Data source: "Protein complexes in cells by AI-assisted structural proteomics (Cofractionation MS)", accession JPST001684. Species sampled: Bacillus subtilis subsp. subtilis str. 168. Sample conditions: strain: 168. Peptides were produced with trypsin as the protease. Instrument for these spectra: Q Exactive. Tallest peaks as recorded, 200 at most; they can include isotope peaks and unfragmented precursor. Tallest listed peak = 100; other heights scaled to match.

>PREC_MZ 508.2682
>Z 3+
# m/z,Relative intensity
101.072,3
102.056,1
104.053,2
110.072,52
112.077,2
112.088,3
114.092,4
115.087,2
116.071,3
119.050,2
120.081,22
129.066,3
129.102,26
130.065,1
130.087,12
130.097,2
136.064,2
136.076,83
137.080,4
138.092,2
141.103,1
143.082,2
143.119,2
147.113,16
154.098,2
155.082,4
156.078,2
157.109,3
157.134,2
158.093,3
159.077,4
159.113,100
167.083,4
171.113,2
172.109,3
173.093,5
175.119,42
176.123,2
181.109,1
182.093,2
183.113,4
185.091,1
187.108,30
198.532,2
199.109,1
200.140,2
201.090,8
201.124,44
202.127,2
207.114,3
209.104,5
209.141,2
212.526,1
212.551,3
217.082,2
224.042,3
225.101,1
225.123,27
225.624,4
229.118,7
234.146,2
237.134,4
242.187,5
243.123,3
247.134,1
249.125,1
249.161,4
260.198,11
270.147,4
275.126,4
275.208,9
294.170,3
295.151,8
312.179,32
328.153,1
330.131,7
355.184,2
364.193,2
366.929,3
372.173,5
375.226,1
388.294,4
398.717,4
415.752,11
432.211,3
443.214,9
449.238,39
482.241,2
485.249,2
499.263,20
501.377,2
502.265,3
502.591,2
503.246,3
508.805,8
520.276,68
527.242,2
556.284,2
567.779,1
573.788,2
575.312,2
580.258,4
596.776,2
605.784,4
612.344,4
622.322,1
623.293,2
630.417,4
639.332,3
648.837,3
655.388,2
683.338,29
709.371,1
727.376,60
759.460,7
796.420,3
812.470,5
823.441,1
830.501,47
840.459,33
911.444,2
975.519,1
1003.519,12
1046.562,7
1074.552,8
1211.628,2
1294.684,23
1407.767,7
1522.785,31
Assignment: DLNRIDLYAHHR
Reliability: 0.99
Mods: none
Formula: C66H103N23O19
Bonds covered: 10 of 11
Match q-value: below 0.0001
Measured neutral mass: 1521.783 Da
Stretches of unproven order: N3-R4
Ions assigned: 110.07 (H immonium), 112.09 (R-NH3 immonium), 136.08 (Y immonium), 137.08 (Y immonium isotope), 157.11 (y1-H2O), 158.09 (y1-NH3), 175.12 (y1), 176.12 (y1 isotope), 181.11 (int(AH-CO)), 201.12 (a2), 202.13 (a2 isotope), 209.10 (int(AH)), 225.12 (y3++), 225.62 (y3++ isotope), 229.12 (b2), 275.13 (int(HH)), 294.17 (y2-H2O), 295.15 (y2-NH3), 312.18 (y2), 355.18 (b6-H2O++), 364.19 (b6++), 398.72 (y6++), 432.21 (y3-NH3), 449.24 (y3), 482.24 (b4-NH3), 485.25 (int(LYAH)), 499.26 (b4), 502.27 (b8++), 502.59 (precursor-NH3+++), 503.25 (y4-NH3), 520.28 (y4), 612.34 (b5), 639.33 (y10-NH3++), 683.34 (y5), 709.37 (b6-H2O), 727.38 (b6), 796.42 (y6), 812.47 (a7), 823.44 (b7-NH3), 840.46 (b7), 911.44 (y7), 1003.52 (b8), 1046.56 (a9), 1074.55 (b9), 1211.63 (b10), 1294.68 (y10), 1407.77 (y11), 1522.79 (precursor)